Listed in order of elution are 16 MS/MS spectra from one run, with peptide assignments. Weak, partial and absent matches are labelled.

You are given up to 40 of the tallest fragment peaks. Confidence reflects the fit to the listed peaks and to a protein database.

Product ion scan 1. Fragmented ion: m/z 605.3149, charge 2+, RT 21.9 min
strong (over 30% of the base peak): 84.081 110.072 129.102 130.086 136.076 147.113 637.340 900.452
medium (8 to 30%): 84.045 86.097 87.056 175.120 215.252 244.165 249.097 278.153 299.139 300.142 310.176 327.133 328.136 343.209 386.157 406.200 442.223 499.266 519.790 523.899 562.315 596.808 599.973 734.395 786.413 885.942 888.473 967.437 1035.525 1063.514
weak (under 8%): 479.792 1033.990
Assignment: VRNEISSNYK
Chance of being right: 90%
Calculated mass: 1208.6149 Da | Source protein: E3 ubiquitin-protein ligase SHPRH (Shprh, Q7TPQ3) | Stretches of unproven order: V1-E4, I5-S7
Labelled peaks:
m/z 147.113: y(1)
m/z 310.176: y(2)
m/z 499.266: b(4)
m/z 786.413: b(7)
m/z 900.452: b(8)
m/z 1063.514: b(9)
m/z 129.102: y(1)-H2O
m/z 130.086: y(1)-NH3
m/z 1035.525: a(9)
m/z 596.808: precursor-NH3²⁺
m/z 84.045: immonium E-H2O
m/z 84.081: immonium K-NH3
m/z 86.097: immonium L/I
m/z 87.056: immonium N
m/z 136.076: immonium Y

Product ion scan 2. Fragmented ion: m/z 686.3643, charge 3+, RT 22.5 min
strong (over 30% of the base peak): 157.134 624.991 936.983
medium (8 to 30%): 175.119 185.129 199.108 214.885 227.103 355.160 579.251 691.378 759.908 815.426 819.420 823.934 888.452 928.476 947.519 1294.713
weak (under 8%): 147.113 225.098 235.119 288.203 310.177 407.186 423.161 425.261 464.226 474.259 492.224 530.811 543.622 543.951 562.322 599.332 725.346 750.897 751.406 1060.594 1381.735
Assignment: AIPEQHSPHLKEQHHIR
Chance of being right: 99%
Calculated mass: 2056.0715 Da | Source protein: Nuclear receptor corepressor 2 (Ncor2, Q9WU42) | Stretches of unproven order: A1-I2, E12-Q13
Labelled peaks:
m/z 175.119: y(1)
m/z 288.203: y(2)
m/z 425.261: y(3)
m/z 562.322: y(4)
m/z 819.420: y(6)
m/z 947.519: y(7)
m/z 474.259: y(7)²⁺
m/z 1060.594: y(8)
m/z 530.811: y(8)²⁺
m/z 599.332: y(9)²⁺
m/z 1294.713: y(10)
m/z 1381.735: y(11)
m/z 691.378: y(11)²⁺
m/z 759.908: y(12)²⁺
m/z 823.934: y(13)²⁺
m/z 888.452: y(14)²⁺
m/z 936.983: y(15)²⁺
m/z 624.991: y(15)³⁺
m/z 185.129: b(2)
m/z 750.897: y(12)-H2O²⁺
m/z 815.426: y(13)-NH3²⁺
m/z 928.476: y(15)-NH3²⁺
m/z 157.134: a(2)
m/z 199.108: int PE-CO
m/z 225.098: int HS
m/z 227.103: int PE
m/z 235.119: int PH
m/z 355.160: int PEQ
m/z 492.224: int PEQH
m/z 579.251: int PEQHS
m/z 751.406: y(12)-H2O²⁺+i

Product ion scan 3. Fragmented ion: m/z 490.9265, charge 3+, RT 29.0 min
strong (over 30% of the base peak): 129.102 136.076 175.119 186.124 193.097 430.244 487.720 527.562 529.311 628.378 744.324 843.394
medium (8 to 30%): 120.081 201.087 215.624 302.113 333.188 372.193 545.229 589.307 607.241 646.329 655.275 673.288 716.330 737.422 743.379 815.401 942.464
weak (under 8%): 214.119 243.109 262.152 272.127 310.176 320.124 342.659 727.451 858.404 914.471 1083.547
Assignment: RNEESGAVVVPGTR
Chance of being right: 99%
Calculated mass: 1469.7587 Da | Source protein: Exonuclease 1 (Exo1, Q9QZ11) | Stretches of unproven order: R1-G6, G12-T13
Labelled peaks:
m/z 175.119: y(1)
m/z 333.188: y(3)
m/z 430.244: y(4)
m/z 215.624: y(4)²⁺
m/z 529.311: y(5)
m/z 628.378: y(6)
m/z 727.451: y(7)
m/z 673.288: b(6)
m/z 744.324: b(7)
m/z 843.394: b(8)
m/z 942.464: b(9)
m/z 655.275: b(6)-H2O
m/z 589.307: b(12)-H2O²⁺
m/z 372.193: a(3)
m/z 716.330: a(7)
m/z 815.401: a(8)
m/z 914.471: a(9)

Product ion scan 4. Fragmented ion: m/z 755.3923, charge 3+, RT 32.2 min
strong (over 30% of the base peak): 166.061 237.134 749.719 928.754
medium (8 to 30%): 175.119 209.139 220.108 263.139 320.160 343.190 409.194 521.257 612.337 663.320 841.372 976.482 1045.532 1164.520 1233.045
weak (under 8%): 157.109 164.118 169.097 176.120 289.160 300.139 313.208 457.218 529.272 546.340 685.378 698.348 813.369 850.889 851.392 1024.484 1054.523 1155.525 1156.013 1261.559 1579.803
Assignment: RRPSLLSEFHPGSDRPQER
Chance of being right: 90%
Calculated mass: 2263.1570 Da | Source protein: Nuclear receptor corepressor 1 (Ncor1, Q60974) | Stretches of unproven order: P3-E8, F9-H10, P11-D14, P16-E18
Labelled peaks:
m/z 175.119: y(1)
m/z 529.272: y(4)
m/z 685.378: y(5)
m/z 343.190: y(5)²⁺
m/z 521.257: y(9)²⁺
m/z 663.320: y(11)²⁺
m/z 976.482: y(17)²⁺
m/z 1054.523: y(18)²⁺
m/z 313.208: b(2)
m/z 157.109: b(2)²⁺
m/z 612.337: b(10)²⁺
m/z 1579.803: b(14)
m/z 1045.532: b(18)²⁺
m/z 1024.484: y(9)-NH3
m/z 749.719: precursor-NH3³⁺
m/z 176.120: y(1)+i

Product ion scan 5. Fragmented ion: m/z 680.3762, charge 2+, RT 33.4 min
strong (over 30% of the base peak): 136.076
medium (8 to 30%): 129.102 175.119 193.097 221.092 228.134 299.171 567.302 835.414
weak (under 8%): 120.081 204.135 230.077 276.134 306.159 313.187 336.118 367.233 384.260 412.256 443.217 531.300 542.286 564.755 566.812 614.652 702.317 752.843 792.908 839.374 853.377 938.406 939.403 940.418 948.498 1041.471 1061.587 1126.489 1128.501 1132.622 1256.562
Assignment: GAVALLSEKEASGK
Chance of being right: 90%
Calculated mass: 1358.7405 Da | Source protein: Round spermatid basic protein 1-like (Rsbn1l, D3Z0K6) | Stretches of unproven order: G1-V3, S7-S12, G13-K14
Labelled peaks:
m/z 204.135: y(2)
m/z 835.414: y(8)
m/z 948.498: y(9)
m/z 1061.587: y(10)
m/z 531.300: y(10)²⁺
m/z 1132.622: y(11)
m/z 566.812: y(11)²⁺
m/z 228.134: b(3)
m/z 299.171: b(4)
m/z 412.256: b(5)
m/z 129.102: y(1)-H2O
m/z 384.260: a(5)
Probably mixed in: YGDGGSTFQSTTGHCVHMR (3+), giving y(1) 175.119, b(2) 221.092, y(2) 306.159, b(3) 336.118, y(3) 443.217, y(4) 542.286, y(7) 839.374, y(8) 940.418, y(9) 1041.471, y(10) 1128.501, y(11) 1256.562

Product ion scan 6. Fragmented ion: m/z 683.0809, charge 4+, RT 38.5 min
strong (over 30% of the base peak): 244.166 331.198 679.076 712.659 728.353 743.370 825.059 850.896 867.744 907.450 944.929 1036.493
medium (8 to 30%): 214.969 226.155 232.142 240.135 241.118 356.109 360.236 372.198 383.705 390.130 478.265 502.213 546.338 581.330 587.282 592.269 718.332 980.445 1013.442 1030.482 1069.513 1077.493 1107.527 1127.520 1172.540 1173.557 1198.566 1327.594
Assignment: KEEDVGVERGNLETHEDSQVFSPK
Chance of being right: 90%
Calculated mass: 2728.2940 Da | Source protein: Zinc finger CCCH domain-containing protein 13 (Zc3h13, E9Q784) | Stretches of unproven order: E2-D4, V5-E13, D17-Q19, P23-K24
Labelled peaks:
m/z 244.166: y(2)
m/z 331.198: y(3)
m/z 478.265: y(4)
m/z 907.450: y(8)
m/z 1036.493: y(9)
m/z 1173.557: y(10)
m/z 587.282: y(10)²⁺
m/z 743.370: y(20)³⁺
m/z 867.744: y(23)³⁺
m/z 502.213: b(4)
m/z 728.353: b(13)²⁺
m/z 718.332: b(19)³⁺
m/z 226.155: y(2)-H2O
m/z 240.135: b(2)-H2O
m/z 241.118: b(2)-NH3

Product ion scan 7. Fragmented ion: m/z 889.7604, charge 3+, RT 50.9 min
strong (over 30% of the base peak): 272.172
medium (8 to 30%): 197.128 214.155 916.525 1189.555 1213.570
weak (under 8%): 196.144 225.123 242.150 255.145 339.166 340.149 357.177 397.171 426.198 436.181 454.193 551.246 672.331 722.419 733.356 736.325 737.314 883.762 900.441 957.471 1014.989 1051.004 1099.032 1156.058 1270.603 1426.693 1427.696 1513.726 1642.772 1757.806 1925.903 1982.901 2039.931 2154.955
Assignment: QLDGGPADESGPRPVQYVESTPDPR
Chance of being right: 90%
Calculated mass: 2666.2572 Da | Source protein: MAPK regulated corepressor interacting protein 2 (Mcrip2, Q9CQB2) | Stretches of unproven order: Q1-L2, P6-A7, E9-Y17, V18-E19, S20-D23, P24-R25
Labelled peaks:
m/z 272.172: y(2)
m/z 672.331: y(6)
m/z 900.441: y(8)
m/z 957.471: y(17)²⁺
m/z 1014.989: y(18)²⁺
m/z 1099.032: y(20)²⁺
m/z 1156.058: y(22)²⁺
m/z 1213.570: y(23)²⁺
m/z 242.150: b(2)
m/z 357.177: b(3)
m/z 255.145: y(2)-NH3
m/z 225.123: b(2)-NH3
m/z 339.166: b(3)-H2O
m/z 340.149: b(3)-NH3
m/z 397.171: b(4)-NH3
m/z 454.193: b(5)-NH3
m/z 551.246: b(6)-NH3
m/z 736.325: b(8)-H2O
m/z 737.314: b(8)-NH3
m/z 1189.555: b(23)-H2O²⁺
m/z 214.155: a(2)
m/z 883.762: precursor-H2O³⁺
m/z 197.128: int PV

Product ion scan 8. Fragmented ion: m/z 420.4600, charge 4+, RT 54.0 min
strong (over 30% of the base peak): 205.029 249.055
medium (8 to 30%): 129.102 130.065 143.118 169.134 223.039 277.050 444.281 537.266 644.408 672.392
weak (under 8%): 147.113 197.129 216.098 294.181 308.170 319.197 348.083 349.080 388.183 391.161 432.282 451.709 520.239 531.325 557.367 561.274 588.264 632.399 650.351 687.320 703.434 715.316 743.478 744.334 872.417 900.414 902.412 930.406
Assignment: SQQERDWVLNEFK
Chance of being right: 90%
Calculated mass: 1677.8111 Da | Source protein: Probable ATP-dependent RNA helicase DDX5 (Ddx5, Q61656) | Stretches of unproven order: S1-Q2, Q3-D6, N10-E11
Labelled peaks:
m/z 147.113: y(1)
m/z 294.181: y(2)
m/z 537.266: y(4)
m/z 650.351: y(5)
m/z 216.098: b(2)
m/z 744.334: b(6)
m/z 930.406: b(7)
m/z 129.102: y(1)-H2O
m/z 520.239: y(4)-NH3
m/z 902.412: a(7)
Probably mixed in: STAQVAASLLATK (3+), giving y(3) 319.197, b(4) 388.183, y(4) 432.282, y(6) 632.399, y(7) 703.434

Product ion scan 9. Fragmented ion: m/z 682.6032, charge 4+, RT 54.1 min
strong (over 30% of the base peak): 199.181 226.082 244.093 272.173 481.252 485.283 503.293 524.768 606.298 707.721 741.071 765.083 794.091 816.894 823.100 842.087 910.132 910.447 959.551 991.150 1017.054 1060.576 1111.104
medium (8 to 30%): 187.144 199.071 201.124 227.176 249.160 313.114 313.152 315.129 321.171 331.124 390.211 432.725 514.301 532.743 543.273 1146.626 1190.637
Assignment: SSSSSATSDTAASTQRPLRNLVSYLK
Chance of being right: 60%
Close rivals: another sequence or form (40%)
Labelled peaks:
m/z 959.551: y(17)²⁺
m/z 1017.054: y(18)²⁺
m/z 1060.576: y(19)²⁺
m/z 1111.104: y(20)²⁺
m/z 741.071: y(20)³⁺
m/z 1146.626: y(21)²⁺
m/z 244.093: b(3)-H2O
m/z 331.124: b(4)-H2O

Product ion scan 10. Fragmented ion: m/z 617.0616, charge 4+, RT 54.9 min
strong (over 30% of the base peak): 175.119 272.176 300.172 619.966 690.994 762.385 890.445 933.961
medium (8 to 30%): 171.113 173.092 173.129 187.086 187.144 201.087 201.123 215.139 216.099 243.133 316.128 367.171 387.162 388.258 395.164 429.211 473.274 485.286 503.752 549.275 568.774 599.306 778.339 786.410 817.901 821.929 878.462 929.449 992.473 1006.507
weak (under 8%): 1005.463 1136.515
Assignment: LWEAVSGAQPAGREEVEHMIQK
Chance of being right: 90%
Calculated mass: 2464.2169 Da | Stretches of unproven order: L1-W2, A4-V5, G7-Q9, P10-M19, I20-K22
Labelled peaks:
m/z 388.258: y(3)
m/z 762.385: y(13)²⁺
m/z 890.445: y(16)²⁺
m/z 933.961: y(17)²⁺
m/z 300.172: b(2)
m/z 429.211: b(3)
m/z 817.901: y(14)-NH3²⁺
m/z 272.176: a(2)
m/z 216.099: int SGA

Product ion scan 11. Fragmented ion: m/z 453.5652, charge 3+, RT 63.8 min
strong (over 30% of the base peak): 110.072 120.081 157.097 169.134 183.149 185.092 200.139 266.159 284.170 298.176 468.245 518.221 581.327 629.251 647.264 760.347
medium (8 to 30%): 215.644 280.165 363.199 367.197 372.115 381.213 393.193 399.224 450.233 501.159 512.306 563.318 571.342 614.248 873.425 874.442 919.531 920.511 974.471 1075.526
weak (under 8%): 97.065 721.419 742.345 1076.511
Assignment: SPVTTLLECMHK
Chance of being right: 99%
Calculated mass: 1357.6734 Da | Source protein: Double-stranded RNA-specific adenosine deaminase (Adar, Q99MU3) | Stretches of unproven order: S1-P2, V3-T4, C9-M10, H11-K12
Labelled peaks:
m/z 284.170: y(2)
m/z 518.221: y(4)
m/z 647.264: y(5)
m/z 760.347: y(6)
m/z 873.425: y(7)
m/z 974.471: y(8)
m/z 185.092: b(2)
m/z 1075.526: b(10)
m/z 266.159: y(2)-H2O
m/z 629.251: y(5)-H2O
m/z 742.345: y(6)-H2O
m/z 367.197: b(4)-H2O
m/z 468.245: b(5)-H2O
m/z 581.327: b(6)-H2O
m/z 157.097: a(2)
m/z 280.165: int PVT-H2O
m/z 298.176: int PVT
m/z 372.115: int CMH
m/z 399.224: int PVTT
m/z 501.159: int ECMH
m/z 512.306: int PVTTL
m/z 110.072: immonium H

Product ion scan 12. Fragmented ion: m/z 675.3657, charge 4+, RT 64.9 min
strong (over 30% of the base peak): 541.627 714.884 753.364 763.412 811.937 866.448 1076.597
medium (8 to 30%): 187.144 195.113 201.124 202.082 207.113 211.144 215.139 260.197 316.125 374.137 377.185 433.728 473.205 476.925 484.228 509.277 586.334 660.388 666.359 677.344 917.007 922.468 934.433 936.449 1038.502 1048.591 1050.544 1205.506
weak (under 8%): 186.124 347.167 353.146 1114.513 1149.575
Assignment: RNPNAAELPLPPPPSFPTIGAETRR
Chance of being right: 90%
Calculated mass: 2697.4351 Da | Source protein: Histone-lysine N-methyltransferase SETD5 (Setd5, Q5XJV7) | Stretches of unproven order: R1-E7, P9-L10, P14-R25
Labelled peaks:
m/z 666.359: y(12)²⁺
m/z 714.884: y(13)²⁺
m/z 476.925: y(13)³⁺
m/z 763.412: y(14)²⁺
m/z 509.277: y(14)³⁺
m/z 811.937: y(15)²⁺
m/z 541.627: y(15)³⁺
m/z 917.007: y(17)²⁺
m/z 753.364: b(7)
m/z 377.185: b(7)²⁺
m/z 866.448: b(8)
m/z 433.728: b(8)²⁺
m/z 187.144: int TI-CO
m/z 195.113: int PP
m/z 211.144: int LP
m/z 215.139: int TI

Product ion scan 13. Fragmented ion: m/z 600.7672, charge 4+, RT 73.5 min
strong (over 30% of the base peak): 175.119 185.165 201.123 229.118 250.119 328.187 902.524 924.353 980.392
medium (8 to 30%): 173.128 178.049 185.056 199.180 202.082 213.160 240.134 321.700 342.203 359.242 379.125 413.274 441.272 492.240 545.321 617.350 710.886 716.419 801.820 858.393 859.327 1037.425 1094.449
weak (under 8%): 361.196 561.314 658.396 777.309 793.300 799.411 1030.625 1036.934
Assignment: VLDILEDYCM[Oxidation]WRNYEYCR
Chance of being right: 90%
Calculated mass: 2399.0385 Da | Source protein: SWI/SNF-related matrix-associated actin-dependent regulator of chromatin subfamily A member 5 (Smarca5, Q91ZW3) | Stretches of unproven order: V1-L2, L5-E6, Y8-C17
Labelled peaks:
m/z 175.119: y(1)
m/z 801.820: y(11)²⁺
m/z 859.327: y(12)²⁺
m/z 980.392: y(14)²⁺
m/z 1036.934: y(15)²⁺
m/z 1094.449: y(16)²⁺
m/z 213.160: b(2)
m/z 328.187: b(3)
m/z 441.272: b(4)
m/z 793.300: y(11)-NH3²⁺
m/z 185.165: a(2)
m/z 413.274: a(4)
m/z 342.203: int LDI

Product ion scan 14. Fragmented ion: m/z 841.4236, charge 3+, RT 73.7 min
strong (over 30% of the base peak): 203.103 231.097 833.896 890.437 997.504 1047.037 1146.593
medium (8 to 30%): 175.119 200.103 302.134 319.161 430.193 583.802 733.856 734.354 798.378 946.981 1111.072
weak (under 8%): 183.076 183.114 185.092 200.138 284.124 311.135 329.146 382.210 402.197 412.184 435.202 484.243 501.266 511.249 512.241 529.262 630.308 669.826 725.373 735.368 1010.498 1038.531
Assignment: TEAQVTLLAEQGDRLYGLEMER
Chance of being right: 99%
Calculated mass: 2521.2483 Da | Stretches of unproven order: T1-E2, G12-D13, L15-Y16, G17-E19, M20-E21
Labelled peaks:
m/z 175.119: y(1)
m/z 435.202: y(3)
m/z 734.354: y(6)
m/z 1010.498: y(8)
m/z 583.802: y(9)²⁺
m/z 669.826: y(11)²⁺
m/z 733.856: y(12)²⁺
m/z 798.378: y(13)²⁺
m/z 833.896: y(14)²⁺
m/z 890.437: y(15)²⁺
m/z 946.981: y(16)²⁺
m/z 997.504: y(17)²⁺
m/z 1047.037: y(18)²⁺
m/z 1111.072: y(19)²⁺
m/z 1146.593: y(20)²⁺
m/z 231.097: b(2)
m/z 302.134: b(3)
m/z 430.193: b(4)
m/z 529.262: b(5)
m/z 630.308: b(6)
m/z 284.124: b(3)-H2O
m/z 412.184: b(4)-H2O
m/z 511.249: b(5)-H2O
m/z 203.103: a(2)
m/z 402.197: a(4)
m/z 501.266: a(5)
m/z 200.103: int AQ
m/z 311.135: int EAQ-H2O
m/z 329.146: int EAQ

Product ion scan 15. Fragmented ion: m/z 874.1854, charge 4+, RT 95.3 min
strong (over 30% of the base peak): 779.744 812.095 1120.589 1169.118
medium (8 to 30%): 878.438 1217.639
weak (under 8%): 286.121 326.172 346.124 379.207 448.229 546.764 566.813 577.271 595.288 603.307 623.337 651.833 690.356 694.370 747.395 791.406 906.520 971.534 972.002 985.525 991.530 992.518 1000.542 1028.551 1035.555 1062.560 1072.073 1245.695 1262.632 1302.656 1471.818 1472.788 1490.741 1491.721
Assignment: SEEYAEQLHVQLADKDLYVAEALSTLESWR
Chance of being right: 90%
Calculated mass: 3492.7049 Da | Source protein: Outer dense fiber protein 2 (Odf2, A3KGV1) | Stretches of unproven order: S1-E3, Y4-V19, A20-E21, S28-R30
Labelled peaks:
m/z 448.229: y(3)
m/z 577.271: y(4)
m/z 690.356: y(5)
m/z 791.406: y(6)
m/z 878.438: y(7)
m/z 991.530: y(8)
m/z 1062.560: y(9)
m/z 1262.632: y(11)
m/z 346.124: b(3)
Probably mixed in: GMPPPSNWRQPELPEVIAMLGFR (3+), giving b(3) 286.121, y(3) 379.207, y(5) 623.337, y(6) 694.370, y(8) 906.520, y(11) 1245.695

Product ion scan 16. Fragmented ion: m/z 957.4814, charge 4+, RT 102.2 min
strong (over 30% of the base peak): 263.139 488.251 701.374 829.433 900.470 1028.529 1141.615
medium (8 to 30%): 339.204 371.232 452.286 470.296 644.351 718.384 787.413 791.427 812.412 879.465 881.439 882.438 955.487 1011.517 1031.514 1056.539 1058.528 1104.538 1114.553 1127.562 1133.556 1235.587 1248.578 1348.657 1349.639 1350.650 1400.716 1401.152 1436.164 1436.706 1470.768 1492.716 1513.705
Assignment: VASVLATTTEDTGRSPEYLSFMESLLQAQGRPGAPF
Chance of being right: 90%
Calculated mass: 3825.8884 Da | Source protein: Lysine-specific demethylase 4B (Kdm4b, Q91VY5) | Stretches of unproven order: V1-L5, A6-E17, Y18-M22, E23-L25, P32-A34, P35-F36
Labelled peaks:
m/z 263.139: y(2)
m/z 488.251: y(5)
m/z 644.351: y(6)
m/z 701.374: y(7)
m/z 829.433: y(8)
m/z 900.470: y(9)
m/z 1028.529: y(10)
m/z 1141.615: y(11)
m/z 1470.768: y(14)
m/z 1056.539: y(19)²⁺
m/z 470.296: b(5)
m/z 812.412: y(8)-NH3
m/z 339.204: b(4)-H2O
m/z 452.286: b(5)-H2O
m/z 1104.538: b(21)-H2O²⁺
m/z 371.232: int ASVL

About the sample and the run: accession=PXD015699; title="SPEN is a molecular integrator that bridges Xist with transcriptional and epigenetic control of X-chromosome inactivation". Sample origin: Mus musculus. Cleaved with trypsin. Peptides were fragmented with HCD and the spectra were recorded on Q Exactive HF-X.